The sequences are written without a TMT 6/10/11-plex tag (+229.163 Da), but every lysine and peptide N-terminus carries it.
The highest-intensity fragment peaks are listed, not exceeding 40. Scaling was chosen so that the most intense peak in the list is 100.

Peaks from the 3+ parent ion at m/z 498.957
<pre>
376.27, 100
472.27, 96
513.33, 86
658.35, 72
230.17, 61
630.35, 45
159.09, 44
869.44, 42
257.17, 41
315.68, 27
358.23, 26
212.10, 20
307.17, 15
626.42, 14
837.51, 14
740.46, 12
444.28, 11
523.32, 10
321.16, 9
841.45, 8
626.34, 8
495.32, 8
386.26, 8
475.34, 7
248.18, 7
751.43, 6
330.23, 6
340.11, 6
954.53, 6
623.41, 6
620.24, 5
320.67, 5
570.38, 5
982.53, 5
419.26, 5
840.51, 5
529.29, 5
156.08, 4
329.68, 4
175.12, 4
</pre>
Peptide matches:
- QNWPNIHK (prob. 99%)
Formula: C63[13C]8H109N17[15N]2O16
Theoretical neutral mass: 1493.8509 Da
Explained intensity: 83%
Bond coverage: 7 of 7
Source protein: Head-specific guanylate cyclase (Gycalpha99B, Q07093)
Residues: 71-78
Species: Drosophila melanogaster
Measured neutral mass: 1493.849 Da
Labelled peaks:
y1	376.27
y2	513.33
y2 2+	257.17
y3	626.42
y4	740.46
y5	837.51
y5 2+	419.26
b1	358.23
b2	472.27
b3	658.35
b5	869.44
b6	982.53
y2-H2O	495.32
a1	330.23
a2	444.28
a3	630.35
a5	841.45
a6	954.53
PN internal	212.10
imm(W)	159.09
tag ion	230.17

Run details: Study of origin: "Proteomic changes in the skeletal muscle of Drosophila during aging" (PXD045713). The sample was prepared from Drosophila melanogaster. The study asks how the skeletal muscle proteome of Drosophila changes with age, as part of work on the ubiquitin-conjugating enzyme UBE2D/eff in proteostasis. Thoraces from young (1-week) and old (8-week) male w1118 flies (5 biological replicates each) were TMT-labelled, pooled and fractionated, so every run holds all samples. Conditions of this sample: run type: fraction series; strain: w1118; material: thorax (skeletal muscle), male; mixed conditions: age 1 week and 8 weeks; fraction: 2. Proteolytic enzyme: trypsin. Spectra were recorded on Orbitrap Fusion using HCD fragmentation.